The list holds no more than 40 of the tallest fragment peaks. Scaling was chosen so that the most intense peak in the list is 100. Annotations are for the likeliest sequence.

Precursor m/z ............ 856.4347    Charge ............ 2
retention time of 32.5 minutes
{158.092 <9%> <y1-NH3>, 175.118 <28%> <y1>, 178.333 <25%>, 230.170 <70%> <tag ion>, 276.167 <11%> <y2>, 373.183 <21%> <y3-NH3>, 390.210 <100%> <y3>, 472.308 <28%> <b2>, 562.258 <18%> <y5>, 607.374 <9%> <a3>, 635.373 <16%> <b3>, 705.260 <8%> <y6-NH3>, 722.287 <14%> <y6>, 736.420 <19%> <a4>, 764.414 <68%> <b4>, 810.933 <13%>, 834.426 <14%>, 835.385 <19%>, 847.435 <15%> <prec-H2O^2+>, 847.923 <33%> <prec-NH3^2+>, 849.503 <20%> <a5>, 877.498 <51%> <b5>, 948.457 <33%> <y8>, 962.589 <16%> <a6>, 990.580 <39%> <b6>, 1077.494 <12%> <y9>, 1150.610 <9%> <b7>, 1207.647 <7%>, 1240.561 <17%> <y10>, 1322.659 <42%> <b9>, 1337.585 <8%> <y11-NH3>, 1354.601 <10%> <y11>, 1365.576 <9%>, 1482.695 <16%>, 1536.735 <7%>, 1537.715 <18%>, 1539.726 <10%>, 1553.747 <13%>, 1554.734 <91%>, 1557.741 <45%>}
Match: K[TMT6plex]NYELLC[Carbamidomethyl]GDNTR
Posterior probability: 0.75
Could also be: [TMT6plex]-KNYELLC[Carbamidomethyl]GDNTR 0.25
The peaks do not settle the modification site.
Taxon: Bos taurus; Precursor neutral mass: 1710.855 Da

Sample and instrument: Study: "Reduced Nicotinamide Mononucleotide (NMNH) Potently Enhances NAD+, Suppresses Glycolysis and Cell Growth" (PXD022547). The biological material was derived from Homo sapiens. The sample: material: cultured cells. Digest: trypsin. MS instrument: Orbitrap Fusion Lumos | fragmentation: HCD.